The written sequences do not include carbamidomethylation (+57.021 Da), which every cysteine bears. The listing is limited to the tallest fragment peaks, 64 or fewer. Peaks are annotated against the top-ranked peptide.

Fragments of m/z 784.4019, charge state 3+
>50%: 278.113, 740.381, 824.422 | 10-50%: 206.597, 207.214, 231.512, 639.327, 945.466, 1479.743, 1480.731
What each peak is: 1479.743 y13, 740.381 y13²⁺, 824.422 y15²⁺ +PA, 945.466 y18²⁺ +NGA, 278.113 b2 +YN
Candidate: YNLANGAPAPESVTNKIFETSK (low)

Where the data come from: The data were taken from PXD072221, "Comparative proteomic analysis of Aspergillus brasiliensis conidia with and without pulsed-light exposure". The biological material was derived from Aspergillus brasiliensis CBS 101740. Sample conditions: strain: CBS 101740; material: conidia; treatment: pulsed light; dose: 1.24 J/cm2. The proteins had been digested by trypsin. Tandem mass spectra were obtained on Q Exactive HF.